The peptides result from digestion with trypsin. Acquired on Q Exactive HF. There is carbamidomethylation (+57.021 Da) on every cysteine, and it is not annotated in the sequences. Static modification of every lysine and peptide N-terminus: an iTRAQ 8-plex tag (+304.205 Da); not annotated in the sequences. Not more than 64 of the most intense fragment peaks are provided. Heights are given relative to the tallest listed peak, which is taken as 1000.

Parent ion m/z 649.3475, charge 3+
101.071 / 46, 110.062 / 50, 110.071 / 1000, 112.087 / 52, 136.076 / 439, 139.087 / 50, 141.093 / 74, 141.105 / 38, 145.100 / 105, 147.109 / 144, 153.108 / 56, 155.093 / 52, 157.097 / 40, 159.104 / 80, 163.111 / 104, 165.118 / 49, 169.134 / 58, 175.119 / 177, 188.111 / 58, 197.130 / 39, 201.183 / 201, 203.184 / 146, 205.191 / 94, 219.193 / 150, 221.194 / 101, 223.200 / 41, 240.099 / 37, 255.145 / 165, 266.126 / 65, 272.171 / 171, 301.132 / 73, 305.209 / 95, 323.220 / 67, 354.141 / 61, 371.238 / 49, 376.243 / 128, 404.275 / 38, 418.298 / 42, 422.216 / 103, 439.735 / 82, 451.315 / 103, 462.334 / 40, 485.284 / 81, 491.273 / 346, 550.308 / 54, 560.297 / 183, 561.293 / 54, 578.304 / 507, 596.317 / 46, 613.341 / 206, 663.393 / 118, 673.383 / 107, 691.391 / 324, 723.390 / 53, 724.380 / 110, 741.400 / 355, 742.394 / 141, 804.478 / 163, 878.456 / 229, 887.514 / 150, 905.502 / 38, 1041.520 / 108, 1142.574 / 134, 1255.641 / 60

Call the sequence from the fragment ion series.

The precursor at m/z 649.3475 with charge 3+ has a neutral mass of 1945.021 Da.

y ions, from the C-terminus, starting at water plus a proton (19.018):
y1 175.119: +156.101 = R
y2 272.171: +97.052 = P
y3 371.238: +99.067 = V
y4 485.284: +114.046 = N
y5 613.341: +128.057 = Q
y6 741.400: +128.059 = Q
y7 878.456: +137.056 = H
y8 1041.520: +163.064 = Y
y9 1142.574: +101.054 = T
y10 1255.641: +113.067 = L/I
From the final y ion to the full peptide (MH+): 690.39 = residues not identified by this step

The b ions, taken from the N-terminus, build up from a proton (1.007):
b1 376.243: +375.236 = A with the terminal +304.21
b2 491.273: +115.030 = D
b3 578.304: +87.031 = S
b4 691.391: +113.087 = L/I
b5 804.478: +113.087 = L/I

The sequence assigned to this spectrum is ADSILTYHQQNVPR, and its computed mass is 1945.032 Da. The masses do not tell L from I, so that choice is not read from the ladders.

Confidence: firm
Assignments: 175.12 = y1 | 272.17 = y2 | 371.24 = y3 | 485.28 = y4 | 613.34 = y5 | 741.40 = y6 | 878.46 = y7 | 439.74 = y7^2 | 1041.52 = y8 | 1142.57 = y9 | 1255.64 = y10 | 376.24 = b1 | 491.27 = b2 | 578.30 = b3 | 691.39 = b4 | 804.48 = b5 | 255.15 = y2-NH3 | 596.32 = y5-NH3 | 724.38 = y6-NH3 | 560.30 = b3-H2O | 673.38 = b4-H2O | 887.51 = b6-H2O | 550.31 = a3 | 663.39 = a4 | 169.13 = int. VP-CO | 197.13 = int. VP | 266.13 = int. HQ | 301.13 = int. YH | 101.07 = Imm-Q | 110.07 = Imm-H | 112.09 = Imm-R-NH3 | 136.08 = Imm-Y